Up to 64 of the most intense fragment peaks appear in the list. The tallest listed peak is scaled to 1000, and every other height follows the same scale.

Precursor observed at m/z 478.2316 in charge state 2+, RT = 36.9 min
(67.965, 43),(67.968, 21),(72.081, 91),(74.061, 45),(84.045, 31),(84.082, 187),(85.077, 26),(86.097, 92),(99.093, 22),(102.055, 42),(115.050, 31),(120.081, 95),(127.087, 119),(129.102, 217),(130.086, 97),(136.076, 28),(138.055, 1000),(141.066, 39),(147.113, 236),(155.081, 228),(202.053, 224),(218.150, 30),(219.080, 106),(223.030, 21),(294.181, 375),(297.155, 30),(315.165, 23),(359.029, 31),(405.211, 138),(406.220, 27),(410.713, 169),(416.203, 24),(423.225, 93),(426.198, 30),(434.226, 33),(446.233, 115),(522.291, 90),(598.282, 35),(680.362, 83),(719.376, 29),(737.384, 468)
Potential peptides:
- AM(ox)GGTVEFK, secure
Modified residues: oxidation on M2; Formula: C41H66N10O14S; Monoisotopic mass: 954.4481 Da; Intensity explained: 58%; Measured neutral mass: 954.449 Da; Order not fixed by the main ion series: A1-M2, G4-T5
Peak labels:
mz,ion
72.081,imm. V
74.061,imm. T
84.045,imm. E-H2O
84.082,imm. K-NH3
102.055,imm. E
120.081,imm. F
129.102,y1-H2O
130.086,y1-NH3
147.113,y1
155.081,b2-CH4SO
219.080,b2
294.181,y2
315.165,int. GGTV
405.211,y3-H2O
423.225,y3
446.233,p-CH4SO²⁺
522.291,y4
598.282,b7-CH4SO
680.362,y6
719.376,y7-H2O
737.384,y7

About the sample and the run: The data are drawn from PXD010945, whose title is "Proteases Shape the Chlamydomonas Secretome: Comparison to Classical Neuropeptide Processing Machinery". Sample from Chlamydomonas reinhardtii. Recorded for this sample: material: soluble secretome of mating gametes; extract: SDS-PAGE gel slice, tryptic digest. Proteins were subjected to digestion with trypsin. The mass spectrometer was Orbitrap Fusion.